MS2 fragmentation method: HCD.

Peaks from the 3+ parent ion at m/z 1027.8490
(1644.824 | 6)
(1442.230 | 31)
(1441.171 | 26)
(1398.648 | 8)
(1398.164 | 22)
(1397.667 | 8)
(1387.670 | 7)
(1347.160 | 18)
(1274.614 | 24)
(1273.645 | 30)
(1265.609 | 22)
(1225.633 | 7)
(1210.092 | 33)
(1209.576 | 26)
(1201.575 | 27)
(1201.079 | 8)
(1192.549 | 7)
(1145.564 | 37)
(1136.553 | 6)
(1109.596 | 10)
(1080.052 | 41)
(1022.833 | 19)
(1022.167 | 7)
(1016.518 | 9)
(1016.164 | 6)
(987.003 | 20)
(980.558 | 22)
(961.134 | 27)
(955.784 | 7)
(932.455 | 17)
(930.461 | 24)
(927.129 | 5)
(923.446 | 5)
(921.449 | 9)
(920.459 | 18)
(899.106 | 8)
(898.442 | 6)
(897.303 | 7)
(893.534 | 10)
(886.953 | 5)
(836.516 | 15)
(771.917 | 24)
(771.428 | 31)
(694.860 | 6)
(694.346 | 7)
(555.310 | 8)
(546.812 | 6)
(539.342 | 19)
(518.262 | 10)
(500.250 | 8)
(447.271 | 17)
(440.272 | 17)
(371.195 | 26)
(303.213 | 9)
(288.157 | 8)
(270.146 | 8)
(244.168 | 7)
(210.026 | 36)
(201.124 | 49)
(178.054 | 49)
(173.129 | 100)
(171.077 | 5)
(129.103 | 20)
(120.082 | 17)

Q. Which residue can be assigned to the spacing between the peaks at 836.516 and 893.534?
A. Observed 57.018, residue mass 57.021, matched to glycine (G).

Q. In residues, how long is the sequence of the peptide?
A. Its length is 26 residues.

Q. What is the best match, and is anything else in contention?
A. SLSTFQQMWISKQEYDESGPSIVHRK
Est. probability: 99%

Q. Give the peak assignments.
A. 120.08: imm. F; 129.10: y1-H2O; 173.13: a2; 201.12: b2; 270.15: b3-H2O; 288.16: b3; 303.21: y2; 371.20: b4-H2O; 440.27: y3; 447.27: y8++; 518.26: b5-H2O; 539.34: y4; 555.31: y10++; 694.35: y12++; 836.52: y7; 886.95: y15++; 893.53: y8; 920.46: b15-H2O++; 921.45: y16-H2O++; 923.45: b8; 930.46: y16++; 961.13: y24+++; 980.56: y9; 987.00: y17++; 1022.17: precursor-NH3+++; 1080.05: y18++; 1109.60: y10; 1136.55: y19-H2O++; 1145.56: y19++; 1201.08: y20-NH3++; 1209.58: y20++; 1273.65: y21++; 1347.16: y22++; 1387.67: y12; 1397.67: y23++; 1398.16: y23++ iso1; 1644.82: y14